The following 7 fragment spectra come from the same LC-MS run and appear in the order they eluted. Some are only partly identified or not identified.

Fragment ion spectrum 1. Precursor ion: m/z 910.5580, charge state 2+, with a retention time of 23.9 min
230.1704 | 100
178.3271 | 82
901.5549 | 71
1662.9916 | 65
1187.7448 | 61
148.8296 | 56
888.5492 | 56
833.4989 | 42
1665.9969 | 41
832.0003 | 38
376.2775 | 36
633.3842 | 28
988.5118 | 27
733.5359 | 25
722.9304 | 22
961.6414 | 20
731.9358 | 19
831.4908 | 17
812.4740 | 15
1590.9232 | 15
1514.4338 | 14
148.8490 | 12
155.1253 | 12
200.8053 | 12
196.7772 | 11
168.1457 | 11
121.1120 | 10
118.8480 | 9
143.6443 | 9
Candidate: (+229.16)-KSSTPEEVK(+229.16)K(+229.16) (confidence 80%); alternatively K(+229.16)SSTPEEVK(+229.16)K(+229.16) (confidence 10%)
Protein: Cofilin-1 (CFL1, P23528)
Identified fragments (best match): y1 (376.2775), y2 (733.5359), y4 (961.6414), y6 (1187.7448), y9++ (731.9358), b4 (633.3842), b7 (988.5118), b9++ (722.9304), precursor-H2O++ (901.5549), internal-PEEVK(+229.16) (812.4740), intact tag (230.1704)

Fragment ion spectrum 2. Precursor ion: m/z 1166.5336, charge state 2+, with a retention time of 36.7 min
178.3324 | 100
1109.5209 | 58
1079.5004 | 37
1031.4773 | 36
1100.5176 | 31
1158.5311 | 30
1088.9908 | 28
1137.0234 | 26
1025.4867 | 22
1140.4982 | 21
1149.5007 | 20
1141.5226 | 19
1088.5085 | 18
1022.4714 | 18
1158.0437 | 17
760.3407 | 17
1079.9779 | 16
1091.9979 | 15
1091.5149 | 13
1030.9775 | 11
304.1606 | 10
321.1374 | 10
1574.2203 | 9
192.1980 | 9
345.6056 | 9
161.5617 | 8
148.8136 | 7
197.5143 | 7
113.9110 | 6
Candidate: DGPPLRGSNMDFREPTEEER (confidence 90%)
Mass error: -1.0 ppm
Protein: Eukaryotic translation initiation factor 4H (EIF4H, Q15056)
Identified fragments: y2 (304.1606), y6 (760.3407), b10 (1025.4867), b11 (1140.4982), b19++ (1079.5004), y19-NH3++ (1100.5176), precursor-NH3++ (1158.0437)

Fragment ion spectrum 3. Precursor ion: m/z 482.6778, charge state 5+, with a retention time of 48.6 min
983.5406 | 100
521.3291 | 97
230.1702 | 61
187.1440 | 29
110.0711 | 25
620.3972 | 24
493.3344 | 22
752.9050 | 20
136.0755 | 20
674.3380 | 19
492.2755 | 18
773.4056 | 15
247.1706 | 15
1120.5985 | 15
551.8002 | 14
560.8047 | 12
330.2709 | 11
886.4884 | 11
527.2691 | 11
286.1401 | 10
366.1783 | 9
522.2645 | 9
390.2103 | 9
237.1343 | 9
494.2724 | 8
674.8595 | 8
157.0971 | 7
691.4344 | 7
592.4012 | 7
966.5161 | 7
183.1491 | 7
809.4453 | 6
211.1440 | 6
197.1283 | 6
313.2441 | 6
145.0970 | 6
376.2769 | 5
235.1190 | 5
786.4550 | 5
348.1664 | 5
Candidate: K(+229.16)YVATLGVEVHPLVFHTNR (confidence 98%)
Mass error: -0.2 ppm
Protein: GTP-binding nuclear protein Ran (RAN, P62826)
Identified fragments: y3 (390.2103), y4 (527.2691), y5 (674.3380), y6 (773.4056), y7 (886.4884), y8 (983.5406), y8++ (492.2755), y9 (1120.5985), y9++ (560.8047), y11++ (674.8595), y13++ (752.9050), y14++ (809.4453), b2 (521.3291), b3 (620.3972), b4 (691.4344), y8-NH3 (966.5161), y9-H2O++ (551.8002), a1 (330.2709), a2 (493.3344), a3 (592.4012), internal-GV (157.0971), internal-PL-CO (183.1491), internal-PL (211.1440), internal-HP (235.1190), internal-VH (237.1343), internal-GVE (286.1401), internal-EVH-H2O (348.1664), internal-EVH (366.1783), imm H (110.0711), imm Y (136.0755), intact tag (230.1702)

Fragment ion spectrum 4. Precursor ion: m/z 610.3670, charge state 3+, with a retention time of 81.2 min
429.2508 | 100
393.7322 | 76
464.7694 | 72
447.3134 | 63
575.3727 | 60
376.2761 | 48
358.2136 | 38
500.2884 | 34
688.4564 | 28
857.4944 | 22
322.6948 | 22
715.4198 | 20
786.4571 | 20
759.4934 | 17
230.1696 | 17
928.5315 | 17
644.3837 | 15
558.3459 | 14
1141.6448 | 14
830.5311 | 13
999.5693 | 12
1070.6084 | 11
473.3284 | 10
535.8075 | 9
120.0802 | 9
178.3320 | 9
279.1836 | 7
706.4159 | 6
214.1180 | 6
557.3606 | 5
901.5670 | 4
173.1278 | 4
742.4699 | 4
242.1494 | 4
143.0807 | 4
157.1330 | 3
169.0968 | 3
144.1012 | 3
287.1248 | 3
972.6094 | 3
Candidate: (+229.16)-VDK(+72.02)AAAAAAALQAK(+229.16) (confidence 70%)
Identified fragments: y1 (376.2761), y2 (447.3134), y3 (575.3727), y4 (688.4564), y5 (759.4934), y6 (830.5311), y7 (901.5670), y8 (972.6094), b3 (644.3837), b3++ (322.6948), b4 (715.4198), b4++ (358.2136), b5 (786.4571), b5++ (393.7322), b6 (857.4944), b6++ (429.2508), b7 (928.5315), b7++ (464.7694), b8 (999.5693), b8++ (500.2884), b9 (1070.6084), b9++ (535.8075), b10 (1141.6448), y3-H2O (557.3606), y3-NH3 (558.3459), y5-NH3 (742.4699), internal-AA (143.0807), internal-AAA (214.1180), internal-LQ (242.1494), intact tag (230.1696)

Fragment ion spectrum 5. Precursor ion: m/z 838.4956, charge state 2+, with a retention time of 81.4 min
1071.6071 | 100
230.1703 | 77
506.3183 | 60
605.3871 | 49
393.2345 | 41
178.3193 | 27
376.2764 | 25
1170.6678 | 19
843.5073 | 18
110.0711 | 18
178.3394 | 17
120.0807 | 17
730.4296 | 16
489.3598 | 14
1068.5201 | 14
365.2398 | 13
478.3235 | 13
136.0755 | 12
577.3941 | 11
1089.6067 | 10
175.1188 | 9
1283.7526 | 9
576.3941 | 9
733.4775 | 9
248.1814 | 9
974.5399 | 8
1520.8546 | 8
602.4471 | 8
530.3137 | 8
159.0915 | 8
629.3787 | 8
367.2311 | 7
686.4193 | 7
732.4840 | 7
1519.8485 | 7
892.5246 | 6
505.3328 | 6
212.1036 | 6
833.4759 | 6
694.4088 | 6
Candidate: (+229.16)-YIVPMLTVD(-18.01)GK(+229.16) (confidence 85%)
Mass error: -1.1 ppm
Protein: Aldo-keto reductase family 1 member A1 (AKR1A1, P14550)
Identified fragments: y1 (376.2764), y3 (530.3137), y4 (629.3787), y5 (730.4296), y6 (843.5073), y7 (974.5399), y8 (1071.6071), y9 (1170.6678), y10 (1283.7526), b1 (393.2345), b2 (506.3183), b3 (605.3871), b5 (833.4759), a1 (365.2398), a2 (478.3235), a3 (577.3941), imm Y (136.0755), intact tag (230.1703)

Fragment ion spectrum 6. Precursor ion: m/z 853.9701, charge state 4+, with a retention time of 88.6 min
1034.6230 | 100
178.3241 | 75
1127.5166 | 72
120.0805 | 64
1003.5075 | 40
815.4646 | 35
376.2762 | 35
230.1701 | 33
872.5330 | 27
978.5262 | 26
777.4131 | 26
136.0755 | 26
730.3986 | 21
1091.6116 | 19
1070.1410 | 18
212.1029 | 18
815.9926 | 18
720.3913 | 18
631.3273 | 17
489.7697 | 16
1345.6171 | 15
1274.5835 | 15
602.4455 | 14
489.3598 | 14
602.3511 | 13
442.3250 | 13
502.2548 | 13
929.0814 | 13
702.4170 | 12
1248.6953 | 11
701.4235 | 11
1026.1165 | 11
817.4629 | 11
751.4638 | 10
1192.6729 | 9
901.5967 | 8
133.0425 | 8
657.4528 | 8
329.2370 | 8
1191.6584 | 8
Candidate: (+229.16)-DATNVGD(-18.01)EGGFAPNILENK(+229.16)EGLELLK(+229.16) (confidence 70%); alternatively (+229.16)-DATNVGDE(-18.01)GGFAPNILENK(+229.16)EGLELLK(+229.16) (confidence 15%)
Protein: Alpha-enolase (ENO1, P06733)
Identified fragments (best match): y1 (376.2762), y2 (489.3598), y3 (602.4455), y6 (901.5967), y9++ (751.4638), y10++ (815.9926), y11++ (872.5330), y12++ (929.0814), y14++ (1034.6230), y15++ (1070.1410), b4 (631.3273), b5 (730.3986), b10 (1127.5166), b11 (1274.5835), b12 (1345.6171), y14-NH3++ (1026.1165), internal-PN (212.1029), imm F (120.0805), intact tag (230.1701)

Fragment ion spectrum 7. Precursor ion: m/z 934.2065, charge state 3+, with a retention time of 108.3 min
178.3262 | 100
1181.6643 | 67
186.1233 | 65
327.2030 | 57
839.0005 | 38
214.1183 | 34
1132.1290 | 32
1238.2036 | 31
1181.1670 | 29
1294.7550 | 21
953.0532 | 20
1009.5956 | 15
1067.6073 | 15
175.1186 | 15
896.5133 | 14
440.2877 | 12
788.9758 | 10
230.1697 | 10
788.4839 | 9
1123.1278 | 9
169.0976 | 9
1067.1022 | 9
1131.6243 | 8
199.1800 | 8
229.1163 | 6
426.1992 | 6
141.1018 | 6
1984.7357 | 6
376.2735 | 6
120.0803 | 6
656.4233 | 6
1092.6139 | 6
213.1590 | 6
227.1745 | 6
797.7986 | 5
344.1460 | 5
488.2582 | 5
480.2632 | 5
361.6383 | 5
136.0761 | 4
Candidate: NVLIVEDIIDTGK(+229.16)TMQTLLSLVR (confidence 90%)
Mass error: -0.2 ppm
Protein: Hypoxanthine-guanine phosphoribosyltransferase (HPRT1, P00492)
Identified fragments: y1 (175.1186), y12++ (788.4839), y13++ (839.0005), y15++ (953.0532), y17++ (1067.1022), y18++ (1131.6243), y19++ (1181.1670), b2 (214.1183), b3 (327.2030), b4 (440.2877), b8 (896.5133), b9 (1009.5956), y18-NH3++ (1123.1278), a2 (186.1233), internal-LI-CO (199.1800), internal-VL (213.1590), internal-LI (227.1745), internal-VE (229.1163), internal-VED (344.1460), intact tag (230.1697), y17++ isotope (1067.6073), y19++ isotope (1181.6643)

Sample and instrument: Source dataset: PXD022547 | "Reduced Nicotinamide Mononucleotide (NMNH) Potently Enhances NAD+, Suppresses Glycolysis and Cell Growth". Organism of origin: Homo sapiens. Conditions of this sample: material: cultured cells. Cleavage enzyme: trypsin. The mass spectrometer used was Orbitrap Fusion Lumos, with HCD as the fragmentation method.